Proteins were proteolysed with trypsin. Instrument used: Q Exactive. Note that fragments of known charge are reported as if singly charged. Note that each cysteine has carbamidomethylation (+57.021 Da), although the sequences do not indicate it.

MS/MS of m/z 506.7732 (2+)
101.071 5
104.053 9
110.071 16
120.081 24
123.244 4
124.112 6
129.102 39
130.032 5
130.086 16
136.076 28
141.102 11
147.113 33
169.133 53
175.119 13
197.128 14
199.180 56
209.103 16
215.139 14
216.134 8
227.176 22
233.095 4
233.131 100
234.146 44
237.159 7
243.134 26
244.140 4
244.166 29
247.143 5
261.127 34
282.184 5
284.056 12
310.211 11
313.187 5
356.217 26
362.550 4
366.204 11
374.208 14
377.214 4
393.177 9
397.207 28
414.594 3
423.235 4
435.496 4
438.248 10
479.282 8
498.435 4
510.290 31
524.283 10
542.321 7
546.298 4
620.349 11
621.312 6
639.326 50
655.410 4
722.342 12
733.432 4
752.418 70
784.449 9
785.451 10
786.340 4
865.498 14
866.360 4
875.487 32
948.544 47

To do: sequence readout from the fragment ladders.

From precursor m/z 506.7732 and charge 2+, the neutral mass comes to 1011.532 Da.

y series read C-terminus first; origin at water plus a proton (19.018):
y1 147.113: +128.095 = K
y2 234.146: +87.033 = S
y3 397.207: +163.061 = Y
y4 510.290: +113.083 = L/I
y5 639.326: +129.036 = E
y6 752.418: +113.092 = L/I
y7 865.498: +113.080 = L/I
From the last y ion to the whole peptide (MH+): 147.04 = M(+15.99)

The b series is read from the N-terminus and starts from a proton (1.007):
b2 261.127: +260.120 = a gap that may be L/I + M(+15.99), or P + Y (this step gives no order)
b3 374.208: +113.081 = L/I

Record: peptide M[+15.9949]LLELYSK, matched; mass 1011.531 Da, calculated. Caveat: nothing in these steps tells L from I.

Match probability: 99%
Identified fragments:
147.113  y1
234.146  y2
397.207  y3
510.290  y4
639.326  y5
752.418  y6
865.498  y7
261.127  b2
374.208  b3
129.102  y1-H2O
130.086  y1-NH3
216.134  y2-H2O
621.312  y5-H2O
197.128  b2-CH4SO
310.211  b3-CH4SO
233.131  a2
199.180  internal-LL-CO
215.139  internal-LE-CO
227.176  internal-LL
243.134  internal-LE
356.217  internal-LLE
104.053  M immonium
136.076  Y immonium